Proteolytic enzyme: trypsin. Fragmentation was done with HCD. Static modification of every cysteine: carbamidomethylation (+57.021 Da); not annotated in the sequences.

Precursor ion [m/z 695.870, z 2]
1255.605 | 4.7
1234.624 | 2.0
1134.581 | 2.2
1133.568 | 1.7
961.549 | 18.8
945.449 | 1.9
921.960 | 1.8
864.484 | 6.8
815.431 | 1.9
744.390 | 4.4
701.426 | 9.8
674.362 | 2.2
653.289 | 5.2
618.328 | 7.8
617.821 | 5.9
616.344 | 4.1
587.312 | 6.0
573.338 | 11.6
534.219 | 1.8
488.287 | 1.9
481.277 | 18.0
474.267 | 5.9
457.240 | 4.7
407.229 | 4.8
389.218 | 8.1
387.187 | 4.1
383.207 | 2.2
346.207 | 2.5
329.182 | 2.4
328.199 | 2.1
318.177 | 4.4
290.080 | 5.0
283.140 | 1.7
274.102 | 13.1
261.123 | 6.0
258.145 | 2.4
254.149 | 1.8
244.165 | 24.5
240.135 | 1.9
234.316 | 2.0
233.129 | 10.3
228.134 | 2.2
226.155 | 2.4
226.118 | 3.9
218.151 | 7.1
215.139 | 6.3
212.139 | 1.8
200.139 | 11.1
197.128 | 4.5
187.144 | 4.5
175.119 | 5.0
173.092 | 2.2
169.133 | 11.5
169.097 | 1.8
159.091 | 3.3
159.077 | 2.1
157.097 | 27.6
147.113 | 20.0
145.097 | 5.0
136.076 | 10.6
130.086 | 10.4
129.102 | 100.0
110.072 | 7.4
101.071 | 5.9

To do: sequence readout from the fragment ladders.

Given a precursor m/z of 695.870 and a charge of 2+, the neutral mass equals 1389.725 Da.

The y ladder begins at 19.018 (water plus a proton) and is read from the C-terminus:
y1 147.113: +128.095 = K
y2 218.151: +71.038 = A
y3 346.207: +128.056 = Q
y4 474.267: +128.060 = Q
y5 573.338: +99.071 = V
y6 701.426: +128.088 = K
y7 864.484: +163.058 = Y
y8 961.549: +97.065 = P
Difference between MH+ and the last y ion: 429.18 = unidentified residues

b series read N-terminus first; origin at a proton (1.007):
b ion 157.097: +156.090 = a gap, perhaps R, or G + V
b ion 258.145: +101.048 = T

The complement of y 961.549 lies 172.05 from b 258.145: a gap, perhaps D + G

Together the steps give {156.090}T{172.05}PYKVQQAK, with each open stretch written as its mass.

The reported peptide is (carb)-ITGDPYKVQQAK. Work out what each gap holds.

The gap of 156.090 is (carb)-I, calculated 156.090.
The gap of 172.05 is GD, calculated 172.048.
Peptide mass: 1389.725 Da (calculated).

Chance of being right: 99%
Fragment ions: {"101.071": "immonium Q", "129.102": "a1", "130.086": "y1-NH3", "136.076": "immonium Y", "147.113": "y1", "157.097": "b1", "159.077": "internal TG", "200.139": "y2-H2O", "218.151": "y2", "228.134": "internal VQ", "233.129": "internal PY-CO", "240.135": "b2-H2O", "258.145": "b2", "261.123": "internal PY", "274.102": "internal TGD", "328.199": "y3-H2O", "329.182": "y3-NH3", "346.207": "y3", "389.218": "internal PYK", "457.240": "y4-NH3", "474.267": "y4", "481.277": "y8 2+", "488.287": "internal PYKV", "573.338": "y5", "616.344": "internal PYKVQ", "617.821": "y11 2+", "618.328": "y11 2+ isotope", "701.426": "y6", "864.484": "y7", "961.549": "y8", "1234.624": "y11"}